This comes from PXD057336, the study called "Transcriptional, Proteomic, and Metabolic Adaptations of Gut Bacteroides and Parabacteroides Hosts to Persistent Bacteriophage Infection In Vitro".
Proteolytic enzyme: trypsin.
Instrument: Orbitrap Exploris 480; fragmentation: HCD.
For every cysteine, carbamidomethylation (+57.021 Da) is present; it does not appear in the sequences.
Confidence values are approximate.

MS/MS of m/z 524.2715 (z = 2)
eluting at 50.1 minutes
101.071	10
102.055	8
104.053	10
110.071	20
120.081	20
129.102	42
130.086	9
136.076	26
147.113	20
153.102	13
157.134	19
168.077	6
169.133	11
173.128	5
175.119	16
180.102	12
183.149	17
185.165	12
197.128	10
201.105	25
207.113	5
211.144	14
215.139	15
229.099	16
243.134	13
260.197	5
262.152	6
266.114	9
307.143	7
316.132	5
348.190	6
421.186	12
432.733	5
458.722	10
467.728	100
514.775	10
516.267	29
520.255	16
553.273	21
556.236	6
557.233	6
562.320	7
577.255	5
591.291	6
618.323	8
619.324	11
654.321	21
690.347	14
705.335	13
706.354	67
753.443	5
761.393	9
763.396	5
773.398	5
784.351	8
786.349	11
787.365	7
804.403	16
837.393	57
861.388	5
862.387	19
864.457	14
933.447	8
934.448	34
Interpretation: IPMSVVNCK, 0.99
Mods: only the fixed ones
Elemental formula: C44H78N12O13S2
Theoretical neutral mass: 1046.5253 Da
Precursor error: +3.0 ppm
Bond coverage: 8 of 8
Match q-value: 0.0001
Residues whose order the peaks leave open: none
Ion assignments: y1 (147.113), y2 (307.143), y3 (421.186), y4 (520.255), y5 (619.324), y6 (706.354), y7 (837.393), y8 (934.448), y8^2 (467.728), b2 (211.144), y1-18 (129.102), y1-17 (130.086), y8-18^2 (458.722), a2 (183.149), int. PMS (316.132), immonium M (104.053)